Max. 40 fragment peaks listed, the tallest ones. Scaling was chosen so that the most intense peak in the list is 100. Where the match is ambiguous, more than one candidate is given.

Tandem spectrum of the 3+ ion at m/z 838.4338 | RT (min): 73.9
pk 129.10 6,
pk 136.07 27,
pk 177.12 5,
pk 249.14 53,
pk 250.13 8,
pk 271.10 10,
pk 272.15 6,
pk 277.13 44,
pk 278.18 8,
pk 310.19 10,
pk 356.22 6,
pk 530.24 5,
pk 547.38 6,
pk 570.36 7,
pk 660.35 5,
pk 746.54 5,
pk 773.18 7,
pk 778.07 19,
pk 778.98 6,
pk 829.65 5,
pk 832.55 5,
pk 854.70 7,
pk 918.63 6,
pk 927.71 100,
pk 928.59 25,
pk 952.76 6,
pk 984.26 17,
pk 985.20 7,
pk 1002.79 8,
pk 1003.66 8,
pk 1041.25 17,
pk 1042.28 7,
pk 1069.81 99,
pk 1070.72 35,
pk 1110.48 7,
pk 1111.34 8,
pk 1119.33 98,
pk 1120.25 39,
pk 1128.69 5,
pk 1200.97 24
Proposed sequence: IYVGNLPSDVREKDLEDLFYK
Probability correct: 99%
Monoisotopic mass: 2512.2850 Da; Backbone bonds with an ion: 9 of 20; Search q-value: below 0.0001; Neutral mass: 2512.280 Da; Stretches of unproven order: P7-D9, V10-D17, L18-F19, Y20-K21
Identified fragments: {"y2": 310.19, "y4": 570.36, "y12^2+": 778.07, "y15^2+": 927.71, "y16^2+": 984.26, "y17^2+": 1041.25, "y18^2+": 1069.81, "y19^2+": 1119.33, "y19^3+": 746.54, "y20^2+": 1200.97, "b2": 277.13, "b5": 547.38, "b6": 660.35, "y1-H2O": 129.10, "y15-H2O^2+": 918.63, "b5-NH3": 530.24, "a2": 249.14, "precursor-H2O^3+": 832.55, "imm(Y)": 136.07}

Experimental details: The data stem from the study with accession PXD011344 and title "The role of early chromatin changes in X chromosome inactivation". Taxonomy: Mus musculus. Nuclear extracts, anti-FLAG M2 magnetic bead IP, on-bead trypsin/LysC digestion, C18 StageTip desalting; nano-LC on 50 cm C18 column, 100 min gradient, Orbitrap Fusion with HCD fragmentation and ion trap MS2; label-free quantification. Sample conditions: strain: TX1072 female embryonic stem cell line or derived clone; material: embryonic stem cell nuclear extract; extract: anti-FLAG immunoprecipitation, on-bead digest. The proteins were cleaved with trypsin. Which instrument and fragmentation? Orbitrap Fusion and HCD. Low-resolution MS/MS; allow 0.5 m/z on fragment masses.